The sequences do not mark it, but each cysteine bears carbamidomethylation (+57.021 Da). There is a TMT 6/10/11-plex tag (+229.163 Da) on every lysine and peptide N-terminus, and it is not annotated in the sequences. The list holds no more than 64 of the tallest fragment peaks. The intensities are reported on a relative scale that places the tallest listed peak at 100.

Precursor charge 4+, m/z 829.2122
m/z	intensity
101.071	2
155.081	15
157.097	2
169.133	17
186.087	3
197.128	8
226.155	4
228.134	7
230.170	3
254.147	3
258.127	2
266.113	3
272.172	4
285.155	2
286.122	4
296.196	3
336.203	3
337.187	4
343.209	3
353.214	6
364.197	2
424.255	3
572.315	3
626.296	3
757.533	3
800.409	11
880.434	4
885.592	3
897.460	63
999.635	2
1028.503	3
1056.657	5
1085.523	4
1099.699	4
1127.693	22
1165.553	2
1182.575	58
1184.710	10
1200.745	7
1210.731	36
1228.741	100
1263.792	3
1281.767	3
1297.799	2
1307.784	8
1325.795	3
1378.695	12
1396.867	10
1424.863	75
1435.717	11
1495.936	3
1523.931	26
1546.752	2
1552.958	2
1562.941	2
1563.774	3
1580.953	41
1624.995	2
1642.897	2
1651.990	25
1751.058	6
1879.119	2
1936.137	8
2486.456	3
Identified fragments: [(101.07, "Q immonium"), (155.08, "internal GP"), (157.10, "internal VG"), (169.13, "internal PV-28"), (186.09, "internal QG"), (197.13, "internal PV"), (228.13, "internal VQ"), (230.17, "tag ion"), (254.15, "internal GPV"), (272.17, "y2"), (285.16, "internal VQG"), (286.12, "internal PGM"), (296.20, "internal PVV"), (343.21, "y3"), (424.26, "internal PVVGA"), (572.32, "y5"), (626.30, "internal PPMTQA"), (757.53, "b3"), (800.41, "y7"), (880.43, "y8-17"), (885.59, "b4"), (897.46, "y8"), (999.64, "b6"), (1028.50, "y9"), (1056.66, "b7"), (1085.52, "y10"), (1099.70, "a8"), (1127.69, "b8"), (1165.55, "y11-17"), (1182.58, "y11"), (1200.75, "a9"), (1210.73, "b9-18"), (1228.74, "b9"), (1297.80, "a10"), (1307.78, "b10-18"), (1325.80, "b10"), (1378.70, "y13"), (1396.87, "a11"), (1424.86, "b11"), (1435.72, "y14"), (1495.94, "a12"), (1523.93, "b12"), (1546.75, "y15-17"), (1552.96, "a13"), (1562.94, "b13-18"), (1563.77, "y15"), (1580.95, "b13"), (1651.99, "b14"), (1751.06, "b15"), (1879.12, "b16"), (1936.14, "b17")]
Interpretation: KAVQGGGATPVVGAVQGPVPGMPPMTQAPR
Probability: 0.99
Molecular formula: C140[13C]8H247N39[15N]2O40S2 | Mass error: -0.2 ppm | Intensity explained: 94% | Bond coverage: 22 of 29 | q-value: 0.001 | Species: Homo sapiens | Observed mass: 3312.820 Da

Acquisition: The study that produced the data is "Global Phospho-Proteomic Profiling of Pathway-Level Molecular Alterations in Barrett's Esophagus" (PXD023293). Derived from Homo sapiens. Experimental condition: material: esophageal biopsy; multiplexed: Barrett's esophagus, paired adjacent normal and non-Barrett's control biopsies. The protease here was trypsin. Spectrometer: Q Exactive HF-X. Multiply charged fragments may be listed at their singly charged m/z, since the data were charge-deconvoluted.